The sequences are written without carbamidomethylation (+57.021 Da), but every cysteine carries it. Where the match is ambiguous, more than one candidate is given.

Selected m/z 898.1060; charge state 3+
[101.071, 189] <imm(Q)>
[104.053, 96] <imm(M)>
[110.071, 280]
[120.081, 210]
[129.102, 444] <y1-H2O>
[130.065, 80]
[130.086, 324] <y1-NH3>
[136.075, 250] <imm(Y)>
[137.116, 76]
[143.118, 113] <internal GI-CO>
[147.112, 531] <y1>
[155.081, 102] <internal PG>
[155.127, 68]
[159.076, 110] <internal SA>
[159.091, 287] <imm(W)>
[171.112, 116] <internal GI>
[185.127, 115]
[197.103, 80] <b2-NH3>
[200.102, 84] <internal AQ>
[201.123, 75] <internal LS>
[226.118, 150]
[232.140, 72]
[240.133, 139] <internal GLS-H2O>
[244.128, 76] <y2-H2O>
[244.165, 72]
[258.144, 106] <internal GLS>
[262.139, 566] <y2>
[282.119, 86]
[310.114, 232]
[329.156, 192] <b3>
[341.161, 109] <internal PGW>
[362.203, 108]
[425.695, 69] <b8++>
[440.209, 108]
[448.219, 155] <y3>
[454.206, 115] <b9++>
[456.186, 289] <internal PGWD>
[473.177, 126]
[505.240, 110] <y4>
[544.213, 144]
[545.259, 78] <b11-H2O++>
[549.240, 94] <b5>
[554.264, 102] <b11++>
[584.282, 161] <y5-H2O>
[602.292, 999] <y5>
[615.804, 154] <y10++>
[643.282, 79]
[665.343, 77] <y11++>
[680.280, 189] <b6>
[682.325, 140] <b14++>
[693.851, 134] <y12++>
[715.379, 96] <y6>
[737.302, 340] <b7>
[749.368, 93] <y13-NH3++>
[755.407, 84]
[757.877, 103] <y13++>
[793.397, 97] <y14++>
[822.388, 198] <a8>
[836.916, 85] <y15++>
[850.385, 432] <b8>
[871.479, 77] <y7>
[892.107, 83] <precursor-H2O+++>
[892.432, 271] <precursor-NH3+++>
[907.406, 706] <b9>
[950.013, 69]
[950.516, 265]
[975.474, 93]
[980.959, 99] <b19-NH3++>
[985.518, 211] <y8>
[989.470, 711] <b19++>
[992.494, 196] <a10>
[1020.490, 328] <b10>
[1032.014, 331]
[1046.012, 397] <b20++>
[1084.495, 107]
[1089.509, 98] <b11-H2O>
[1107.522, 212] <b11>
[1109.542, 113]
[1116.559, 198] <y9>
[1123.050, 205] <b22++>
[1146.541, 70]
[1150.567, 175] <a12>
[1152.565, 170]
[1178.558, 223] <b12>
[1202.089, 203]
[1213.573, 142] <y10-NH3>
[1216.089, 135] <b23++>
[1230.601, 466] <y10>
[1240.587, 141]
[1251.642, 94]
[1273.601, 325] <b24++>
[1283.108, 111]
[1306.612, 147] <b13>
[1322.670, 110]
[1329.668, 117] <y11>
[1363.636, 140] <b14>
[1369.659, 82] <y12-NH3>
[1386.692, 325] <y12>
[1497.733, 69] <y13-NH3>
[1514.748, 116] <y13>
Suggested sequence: GRDGYMGIGLSAQGVNMNRLPGWDK
Estimated confidence: 99%
Could also be: none found
Formula: C115H182N36O35S2
Calculated mass: 2691.3010 Da
Share of listed intensity explained: 79%
Neutral mass: 2691.296 Da
Order not fixed by the main ion series: G1-D3, G4-Y5

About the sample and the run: The sample analysed here came from Homo sapiens. Sample details: strain: HEK293; material: cells; extract: total proteome; method: SILAC labelling; fraction: 08. Proteolysis: trypsin. Fragmented by HCD.